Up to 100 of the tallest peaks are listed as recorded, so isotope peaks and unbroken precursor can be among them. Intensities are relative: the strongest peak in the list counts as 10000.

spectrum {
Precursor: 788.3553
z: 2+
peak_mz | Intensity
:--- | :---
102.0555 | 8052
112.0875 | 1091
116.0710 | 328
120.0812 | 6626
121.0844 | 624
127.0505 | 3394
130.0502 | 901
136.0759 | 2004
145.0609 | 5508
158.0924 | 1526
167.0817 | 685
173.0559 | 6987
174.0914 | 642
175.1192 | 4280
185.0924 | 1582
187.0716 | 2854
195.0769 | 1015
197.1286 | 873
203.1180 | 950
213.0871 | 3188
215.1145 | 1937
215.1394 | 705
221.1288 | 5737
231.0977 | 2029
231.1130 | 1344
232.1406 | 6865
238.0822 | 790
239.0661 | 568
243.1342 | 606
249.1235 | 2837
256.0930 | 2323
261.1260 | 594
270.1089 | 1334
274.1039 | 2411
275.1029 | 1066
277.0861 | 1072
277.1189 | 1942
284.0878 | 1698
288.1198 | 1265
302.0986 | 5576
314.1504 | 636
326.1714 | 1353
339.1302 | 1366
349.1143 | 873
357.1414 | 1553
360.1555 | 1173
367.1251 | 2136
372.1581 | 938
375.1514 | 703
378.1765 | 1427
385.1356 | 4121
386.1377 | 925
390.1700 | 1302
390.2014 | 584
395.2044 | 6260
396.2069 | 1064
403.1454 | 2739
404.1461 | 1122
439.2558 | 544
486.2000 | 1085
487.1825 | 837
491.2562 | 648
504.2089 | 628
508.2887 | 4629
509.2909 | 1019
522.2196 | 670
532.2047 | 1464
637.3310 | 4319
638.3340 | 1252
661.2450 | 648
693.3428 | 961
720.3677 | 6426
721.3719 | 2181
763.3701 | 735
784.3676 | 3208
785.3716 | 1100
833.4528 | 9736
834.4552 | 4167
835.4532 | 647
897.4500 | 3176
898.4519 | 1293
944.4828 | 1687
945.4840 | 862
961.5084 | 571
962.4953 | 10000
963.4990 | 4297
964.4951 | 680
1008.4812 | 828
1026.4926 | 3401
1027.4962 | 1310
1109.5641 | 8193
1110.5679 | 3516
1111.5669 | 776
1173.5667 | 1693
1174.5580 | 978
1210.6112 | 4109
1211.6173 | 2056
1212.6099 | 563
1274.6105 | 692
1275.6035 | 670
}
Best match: DGETFQ[+0.9840]LM[+15.9949]ELYGR 99%
Elemental formula: C68H102N16O25S; Theoretical neutral mass: 1574.6923 Da; Mass error: +2.4 ppm; Share of listed intensity explained: 84%; Bond coverage: 11 of 12; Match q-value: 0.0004; Measured neutral mass: 1574.696 Da
Matched peaks: 962.50 [y8-CH4SO], 833.45 [y7-CH4SO], 1109.56 [y9-CH4SO], 102.06 [imm(E)], 173.06 [b2], 232.14 [y2], 120.08 [imm(F)], 720.37 [y6-CH4SO], 395.20 [y3], 221.13 [internal TF-CO], 302.10 [b3], 145.06 [a2], 508.29 [y4], 637.33 [y5], 963.50 [y8-CH4SO M+1], 175.12 [y1], 834.46 [y7-CH4SO M+1], 385.14 [b4-H2O], 1210.61 [y10-CH4SO], 1110.57 [y9-CH4SO M+1], 1026.49 [y8], 784.37 [y6], 213.09 [internal ET-H2O], 897.45 [y7], 187.07 [internal GE], 249.12 [internal TF], 403.15 [b4], 274.10 [a3], 721.37 [y6-CH4SO M+1], 1211.62 [y10-CH4SO M+1], 231.10 [internal ET], 136.08 [imm(Y)], 277.12 [internal FQ[+0.9840]], 215.11 [y2-NH3], 284.09 [b3-H2O], 1173.57 [y9], 158.09 [y1-NH3], 532.20 [b5-H2O], 378.18 [y3-NH3], 231.11 [internal TF-H2O], 270.11 [internal GET-H2O], 1027.50 [y8 M+1], 390.17 [internal Q[+0.9840]LM[+15.9949]], 898.45 [y7 M+1], 288.12 [internal GET], 638.33 [y5 M+1], 404.15 [b4 M+1], 785.37 [y6 M+1], 112.09 [imm(R-NH3)], 277.09 [internal M[+15.9949]E], 396.21 [y3 M+1], 509.29 [y4 M+1], 386.14 [b4-H2O M+1], 1008.48 [y8-H2O], 1111.57 [y9-CH4SO M+2], 215.14 [internal Q[+0.9840]L-CO], 375.15 [a4], 1274.61 [y10], 964.50 [y8-CH4SO M+2], 1275.60 [y10 M+1], 661.25 [b6-H2O], 835.45 [y7-CH4SO M+2], 121.08 [imm(F) M+1], 243.13 [internal Q[+0.9840]L], 261.13 [internal LM[+15.9949]], 390.20 [internal FQ[+0.9840]L]

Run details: The sample material stems from Rattus norvegicus. Sample details: method: nanoLC-MS/MS, data-dependent acquisition, label-free. Protease used: trypsin.